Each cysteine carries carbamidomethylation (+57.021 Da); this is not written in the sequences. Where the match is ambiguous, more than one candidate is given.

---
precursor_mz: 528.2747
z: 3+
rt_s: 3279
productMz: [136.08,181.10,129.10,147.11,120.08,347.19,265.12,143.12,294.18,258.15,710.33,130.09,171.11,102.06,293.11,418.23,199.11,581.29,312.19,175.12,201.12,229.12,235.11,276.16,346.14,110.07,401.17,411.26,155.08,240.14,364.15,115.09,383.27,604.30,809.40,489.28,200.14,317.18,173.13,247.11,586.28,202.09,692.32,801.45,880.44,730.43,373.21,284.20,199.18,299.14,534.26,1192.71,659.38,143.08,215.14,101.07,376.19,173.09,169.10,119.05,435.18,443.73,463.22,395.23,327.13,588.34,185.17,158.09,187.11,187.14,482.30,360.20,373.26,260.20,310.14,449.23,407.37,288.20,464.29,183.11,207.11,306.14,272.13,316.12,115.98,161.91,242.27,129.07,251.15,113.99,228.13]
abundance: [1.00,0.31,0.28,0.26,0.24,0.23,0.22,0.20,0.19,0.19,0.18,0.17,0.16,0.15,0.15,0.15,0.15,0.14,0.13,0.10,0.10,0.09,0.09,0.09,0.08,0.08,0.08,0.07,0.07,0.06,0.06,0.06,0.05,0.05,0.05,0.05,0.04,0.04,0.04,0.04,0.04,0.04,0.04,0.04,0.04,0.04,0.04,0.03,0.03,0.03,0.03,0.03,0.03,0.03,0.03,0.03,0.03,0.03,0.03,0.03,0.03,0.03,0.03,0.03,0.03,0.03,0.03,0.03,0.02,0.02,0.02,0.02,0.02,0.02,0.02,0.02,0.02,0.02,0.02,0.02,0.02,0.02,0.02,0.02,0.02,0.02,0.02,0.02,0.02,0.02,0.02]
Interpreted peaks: 147.11 (y(1) +K), 276.16 (y(2) +E), 347.19 (y(3) +A), 418.23 (y(4) +A), 581.29 (y(5) +Y), 710.33 (y(6) +E), 809.40 (y(7) +V), 880.44 (y(8) +A), 293.11 (b(2) +YE), 604.30 (b(5) +PTL), 129.10 (y(1)-H2O), 130.09 (y(1)-NH3), 258.15 (y(2)-H2O), 692.32 (y(6)-H2O), 586.28 (b(5)-H2O), 265.12 (a(2)), 115.09 (internal AA-CO), 143.08 (internal AA), 143.12 (internal VA-CO), 171.11 (internal VA), 181.10 (internal PT-H2O), 187.14 (internal TL-CO), 199.11 (internal PT), 201.12 (internal VE-CO), 207.11 (internal YA-CO), 215.14 (internal TL), 229.12 (internal VE), 235.11 (internal YA), 272.13 (internal AAE), 284.20 (internal LVA), 294.18 (internal PTL-H2O), 306.14 (internal YAA), 312.19 (internal PTL), 346.14 (internal EYA-H2O), 364.15 (internal EYA), 383.27 (internal LVAV), 411.26 (internal PTLV), 463.22 (internal AVEY), 102.06 (imm(E)), 136.08 (imm(Y))
First choice: YEPTLVAVEYAAEK
Estimated confidence: high
PTMs: none
Elemental formula: C73H111N15O24
Calculated mass: 1581.7926 Da
Mass error: +6.1 ppm
Share of listed intensity explained: 74%
Bonds covered: 10 of 13
From protein: Methyl-accepting transducer domain-containing protein (HMPREF9195_00425, A0AA87TFN5)
Position in protein: 77-90
Stretches of unproven order: Y1-E2, P3-L5

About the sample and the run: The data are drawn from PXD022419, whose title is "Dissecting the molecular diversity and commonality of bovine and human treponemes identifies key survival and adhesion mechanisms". Recorded for this sample: material: cell pellet. For digestion, trypsin was used. These spectra were measured on Q Exactive.